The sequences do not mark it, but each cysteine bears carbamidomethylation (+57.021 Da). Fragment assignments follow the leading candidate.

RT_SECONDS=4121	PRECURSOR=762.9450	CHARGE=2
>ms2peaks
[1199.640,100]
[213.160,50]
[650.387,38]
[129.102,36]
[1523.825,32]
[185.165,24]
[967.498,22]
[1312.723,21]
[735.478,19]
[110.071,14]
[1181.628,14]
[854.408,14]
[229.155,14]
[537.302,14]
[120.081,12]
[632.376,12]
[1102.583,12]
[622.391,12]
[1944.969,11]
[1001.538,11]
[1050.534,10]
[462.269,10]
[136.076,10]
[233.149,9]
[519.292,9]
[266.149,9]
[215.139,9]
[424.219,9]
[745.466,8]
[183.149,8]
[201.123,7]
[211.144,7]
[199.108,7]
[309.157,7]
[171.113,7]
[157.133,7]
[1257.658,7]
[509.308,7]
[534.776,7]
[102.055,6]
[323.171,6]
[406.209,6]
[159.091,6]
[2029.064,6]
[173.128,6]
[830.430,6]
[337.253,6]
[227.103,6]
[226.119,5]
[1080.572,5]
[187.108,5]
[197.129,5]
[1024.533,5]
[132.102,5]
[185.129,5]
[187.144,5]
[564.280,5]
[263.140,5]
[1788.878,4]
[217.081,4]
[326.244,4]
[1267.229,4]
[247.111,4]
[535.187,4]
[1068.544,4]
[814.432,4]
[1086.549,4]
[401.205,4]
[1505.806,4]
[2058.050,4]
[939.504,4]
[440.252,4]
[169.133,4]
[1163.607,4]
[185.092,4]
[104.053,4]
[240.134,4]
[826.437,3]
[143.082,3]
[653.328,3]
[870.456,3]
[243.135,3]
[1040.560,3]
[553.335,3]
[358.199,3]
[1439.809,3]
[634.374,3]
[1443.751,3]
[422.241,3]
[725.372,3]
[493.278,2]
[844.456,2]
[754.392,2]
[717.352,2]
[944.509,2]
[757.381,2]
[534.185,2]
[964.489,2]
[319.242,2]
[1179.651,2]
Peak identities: y1 132.102, y2 233.149, y8 944.509, y9 1001.538, y10 1102.583, y11 1199.640, y12 1312.723, b2 213.160, b3 326.244, b11 1179.651, y2-18 215.139, y11-18 1181.628, a2 185.165, Imm-E 102.055
Peptide matches: {"VLLPTGNQRAELTL": "very high, 99%"}
Mods: none; Matched intensity: 31%; Backbone bonds with an ion: 8 of 13; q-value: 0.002; Protein's organism: Mus musculus; Measured neutral mass: 1523.875 Da; Order taken from the database: V1-L2, N7-E11

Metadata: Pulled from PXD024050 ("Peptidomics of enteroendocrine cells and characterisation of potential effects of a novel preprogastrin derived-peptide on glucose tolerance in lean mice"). The sample is from Mus musculus. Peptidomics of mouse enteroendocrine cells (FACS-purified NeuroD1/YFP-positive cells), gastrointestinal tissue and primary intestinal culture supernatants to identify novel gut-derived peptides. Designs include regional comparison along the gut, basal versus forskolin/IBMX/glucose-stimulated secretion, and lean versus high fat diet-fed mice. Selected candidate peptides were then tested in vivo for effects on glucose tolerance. Sample preparation did not include digestion with a protease. Analysis was carried out on Q Exactive.